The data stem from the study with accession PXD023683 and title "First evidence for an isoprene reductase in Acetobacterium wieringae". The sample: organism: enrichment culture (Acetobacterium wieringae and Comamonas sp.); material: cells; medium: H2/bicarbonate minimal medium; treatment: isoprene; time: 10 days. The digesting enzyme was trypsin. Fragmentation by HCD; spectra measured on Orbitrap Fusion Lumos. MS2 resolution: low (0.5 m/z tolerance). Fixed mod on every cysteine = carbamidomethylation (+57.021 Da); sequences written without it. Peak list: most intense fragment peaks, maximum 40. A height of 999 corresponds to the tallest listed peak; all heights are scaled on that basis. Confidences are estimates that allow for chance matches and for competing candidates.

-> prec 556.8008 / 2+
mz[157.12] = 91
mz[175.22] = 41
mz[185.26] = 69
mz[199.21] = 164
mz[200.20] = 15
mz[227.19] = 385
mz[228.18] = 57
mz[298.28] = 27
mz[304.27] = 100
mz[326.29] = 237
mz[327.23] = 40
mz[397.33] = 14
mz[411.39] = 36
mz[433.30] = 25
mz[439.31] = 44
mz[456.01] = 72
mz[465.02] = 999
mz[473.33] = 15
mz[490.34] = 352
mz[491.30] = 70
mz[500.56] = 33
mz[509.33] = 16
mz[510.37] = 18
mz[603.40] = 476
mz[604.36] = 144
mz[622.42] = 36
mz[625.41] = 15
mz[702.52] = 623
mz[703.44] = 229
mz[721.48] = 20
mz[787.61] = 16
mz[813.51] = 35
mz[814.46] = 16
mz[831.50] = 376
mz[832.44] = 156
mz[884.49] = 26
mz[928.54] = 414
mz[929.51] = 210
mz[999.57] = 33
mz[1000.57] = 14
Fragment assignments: [(175.22, "y1 +R"), (304.27, "y2 +E"), (433.30, "y3 +E"), (490.34, "y4 +G"), (603.40, "y5 +I"), (702.52, "y6 +V"), (831.50, "y7 +E"), (928.54, "y8 +P"), (465.02, "y8^2+"), (999.57, "y9 +A"), (500.56, "y9^2+"), (185.26, "b2 +LA"), (411.39, "b4 +PE"), (510.37, "b5 +V"), (473.33, "y4-NH3"), (813.51, "y7-H2O"), (456.01, "y8-H2O^2+"), (157.12, "y1-H2O or a2"), (491.30, "y4 iso1"), (604.36, "y5 iso1"), (703.44, "y6 iso1"), (832.44, "y7 iso1"), (929.51, "y8 iso1"), (1000.57, "y9 iso1")]
ID: LAPEVIGEER
Estimated confidence: near certain, 99%
Alternatives: none found
Modifications: none
Monoisotopic mass: 1111.5873 Da
Share of listed intensity explained: 80%
Bonds covered: 9 of 9
Residues the ladder does not order: none